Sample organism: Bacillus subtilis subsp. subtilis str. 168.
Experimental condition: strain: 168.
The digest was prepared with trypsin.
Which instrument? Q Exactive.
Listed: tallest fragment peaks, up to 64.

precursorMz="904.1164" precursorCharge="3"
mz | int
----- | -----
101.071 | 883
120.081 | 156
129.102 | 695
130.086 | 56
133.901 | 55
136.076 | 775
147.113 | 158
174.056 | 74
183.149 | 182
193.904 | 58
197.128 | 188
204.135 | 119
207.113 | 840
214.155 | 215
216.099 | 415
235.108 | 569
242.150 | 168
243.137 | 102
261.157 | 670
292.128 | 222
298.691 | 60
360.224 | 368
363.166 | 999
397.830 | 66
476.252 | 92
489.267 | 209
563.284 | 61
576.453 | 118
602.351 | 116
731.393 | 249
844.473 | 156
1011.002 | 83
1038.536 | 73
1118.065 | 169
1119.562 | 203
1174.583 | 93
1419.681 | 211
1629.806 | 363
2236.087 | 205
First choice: AYQISQFDKPIGENGW[Dioxidation]IEIEVGGK 85%
Mods: dioxidation on W16
Calculated mass: 2709.3286 Da
Error: -0.5 ppm
Backbone bonds with an ion: 15 of 23
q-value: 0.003
Protein's organism: Bacillus subtilis
Observed mass: 2709.327 Da
Peaks accounted for: 101.071: immonium Q; 120.081: immonium F; 129.102: y1-H2O; 130.086: y1-NH3; 136.076: immonium Y; 147.113: y1; 204.135: y2; 207.113: a2; 214.155: QI-CO internal; 216.099: SQ internal; 235.108: b2; 242.150: QI internal; 261.157: y3; 292.128: YQ internal; 360.224: y4; 363.166: b3; 476.252: b4; 489.267: y5; 563.284: b5; 602.351: y6; 731.393: y7; 844.473: y8; 1118.065: y20++; 1119.562: y10; 1174.583: y21++; 1419.681: y13; 1629.806: y15